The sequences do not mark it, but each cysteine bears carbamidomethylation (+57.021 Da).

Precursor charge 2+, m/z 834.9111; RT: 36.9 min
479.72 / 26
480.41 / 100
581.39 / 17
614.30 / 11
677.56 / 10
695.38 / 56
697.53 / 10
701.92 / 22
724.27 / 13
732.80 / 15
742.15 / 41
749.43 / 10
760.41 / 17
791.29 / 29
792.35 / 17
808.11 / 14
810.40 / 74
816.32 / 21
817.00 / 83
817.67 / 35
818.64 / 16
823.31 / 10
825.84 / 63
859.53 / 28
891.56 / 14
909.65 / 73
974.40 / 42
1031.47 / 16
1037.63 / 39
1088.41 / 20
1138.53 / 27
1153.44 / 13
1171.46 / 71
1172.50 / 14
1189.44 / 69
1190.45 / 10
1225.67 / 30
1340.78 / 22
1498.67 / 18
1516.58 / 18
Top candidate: VSAADSTQVDGGTPMVK[Label:13C(6)] [0.99]
PTMs: a heavy SILAC label on K17 | Backbone bonds with an ion: 12 of 16 | From protein: Band 4.1-like protein 1 (Epb41l1, Q9Z2H5) | Location: 720-736 | Protein's organism: Mus musculus | Measured neutral mass: 1667.808 Da | Stretches of unproven order: V1-S2, P14-V16
Fragment ions: y4+ at 480.41 | y5+ at 581.39 | b7-H2O+ at 614.30 | y7-H2O+ at 677.56 | y7+ at 695.38 | y14-H2O++ at 697.53 | y15++ at 742.15 | b8+ at 760.41 | y8+ at 810.40 | p-H2O++ at 825.84 | b9+ at 859.53 | y9-H2O+ at 891.56 | y9+ at 909.65 | b10+ at 974.40 | b11+ at 1031.47 | y10+ at 1037.63 | b12+ at 1088.41 | y11+ at 1138.53 | b13+ at 1189.44 | b13+ iso1 at 1190.45 | y12+ at 1225.67 | y13+ at 1340.78 | b16-H2O+ at 1498.67 | b16+ at 1516.58

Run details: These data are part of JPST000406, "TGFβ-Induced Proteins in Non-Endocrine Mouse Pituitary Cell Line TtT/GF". Organism(s): Mus musculus. The sample: strain: TtT/GF; material: cultured cells; silac mix: vehicle (light) and TGFβ (heavy); fraction: fraction 2. Protease used: trypsin. The instrument in this experiment was LTQ Orbitrap. Fragment m/z values are accurate only to about 0.5.